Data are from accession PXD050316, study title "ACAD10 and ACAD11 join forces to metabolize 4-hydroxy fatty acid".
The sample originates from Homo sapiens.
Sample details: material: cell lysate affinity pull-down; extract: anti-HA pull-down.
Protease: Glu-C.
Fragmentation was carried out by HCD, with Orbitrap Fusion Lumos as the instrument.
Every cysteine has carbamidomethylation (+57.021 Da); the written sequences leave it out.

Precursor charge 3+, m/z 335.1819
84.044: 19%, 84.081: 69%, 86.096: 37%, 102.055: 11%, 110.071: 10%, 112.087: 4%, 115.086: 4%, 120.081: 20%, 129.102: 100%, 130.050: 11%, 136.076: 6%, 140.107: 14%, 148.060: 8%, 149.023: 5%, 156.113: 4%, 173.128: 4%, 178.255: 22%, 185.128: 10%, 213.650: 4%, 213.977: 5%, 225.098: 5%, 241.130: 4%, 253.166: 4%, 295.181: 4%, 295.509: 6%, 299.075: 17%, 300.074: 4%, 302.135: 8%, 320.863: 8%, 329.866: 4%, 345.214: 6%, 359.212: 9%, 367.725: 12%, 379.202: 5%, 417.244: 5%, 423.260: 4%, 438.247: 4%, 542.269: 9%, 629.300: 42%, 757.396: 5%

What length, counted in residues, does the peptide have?
The peptide has 8 residues.

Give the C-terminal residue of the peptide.
Glutamate [E].

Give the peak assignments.
148.060 is y1, 542.269 is y4, 629.300 is y5, 757.396 is y6, 379.202 is y6++, 130.050 is y1-H2O, 84.044 is imm E-H2O, 84.081 is imm K-NH3, 102.055 is imm E, 110.071 is imm H, 112.087 is imm R-NH3, 120.081 is imm F

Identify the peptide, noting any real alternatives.
VFKSHRTE (near certain)